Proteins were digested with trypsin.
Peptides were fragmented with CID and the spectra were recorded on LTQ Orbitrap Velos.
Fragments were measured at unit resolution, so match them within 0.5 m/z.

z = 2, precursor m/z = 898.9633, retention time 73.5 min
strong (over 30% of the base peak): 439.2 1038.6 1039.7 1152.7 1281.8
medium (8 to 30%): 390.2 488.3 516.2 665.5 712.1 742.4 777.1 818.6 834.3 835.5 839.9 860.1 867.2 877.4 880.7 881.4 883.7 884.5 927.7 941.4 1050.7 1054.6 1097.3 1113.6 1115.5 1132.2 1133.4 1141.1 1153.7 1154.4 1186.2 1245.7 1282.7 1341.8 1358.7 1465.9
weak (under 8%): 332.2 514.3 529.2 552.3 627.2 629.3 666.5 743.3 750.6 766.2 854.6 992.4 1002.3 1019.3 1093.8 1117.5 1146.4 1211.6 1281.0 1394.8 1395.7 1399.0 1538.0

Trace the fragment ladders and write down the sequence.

The precursor m/z of 898.9633 at charge 2+ translates to a neutral mass of 1795.912 Da.

y ions, from the C-terminus, starting at water plus a proton (19.018):
y 439.2: +420.2 = a gap that this step does not resolve
y 552.3: +113.1 = L/I
y 665.5: +113.2 = L/I
y 941.4: +275.9 = a gap that fits E + F, or E + M(+15.99), or L/I + Y (order open)
y 1038.6: +97.2 = P
y 1152.7: +114.1 = N
y 1281.8: +129.1 = E
y 1394.8: +113.0 = L/I
y 1465.9: +71.1 = A
Gap from the last y ion to MH+: 331.0 = a gap that this step does not resolve

b ions read from the N-terminal end; the starting point is a proton (1.007):
b 332.2: +331.2 = a gap that this step does not resolve
b 516.2: +184.0 = a gap that fits A + L/I, or P + S (order open)
b 1019.3: +503.1 = a gap that this step does not resolve
b 1245.7: +226.4 = a gap that fits E + P, or L/I + L/I (order open)
b 1358.7: +113.0 = L/I
From the last b ion to the whole peptide (MH+ - H2O): 420.2 = a gap that this step does not resolve

Given the precursor mass, the b ion at 1019.3 and the y ion at 941.4 break bonds that are 162.8 apart: Y
Given the precursor mass, the b ion at 1019.3 and the y ion at 665.5 break bonds that are 113.1 apart: L/I

That gives [331.2 Da]ALENPYLLL[420.2 Da]; these steps do not settle the rest. Any L could be I.

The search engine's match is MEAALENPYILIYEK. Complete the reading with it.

331.2 Da is MEA, whose residues add up to 331.120.
420.2 Da is YEK, whose residues add up to 420.201.
Total: 1795.907 Da calculated, 1795.912 Da from the precursor.

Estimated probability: 0.99
Marked peaks: 1038.6 (y8); 1152.7 (y9); 1281.8 (y10); 1039.7 (y8 13C); 439.2 (y3); 1153.7 (y9 13C); 1282.7 (y10 13C); 742.4 (b7-NH3); 941.4 (y7); 1341.8 (b12-NH3); 488.3 (a5); 1245.7 (b11); 516.2 (b5); 1358.7 (b12); 1115.5 (b10-NH3); 665.5 (y5); 1465.9 (y12); 332.2 (b3); 743.3 (b7-NH3 13C); 1002.3 (b9-NH3); 1394.8 (y11); 552.3 (y4); 1019.3 (b9); 627.2 (b6-H2O); 1395.7 (y11 13C)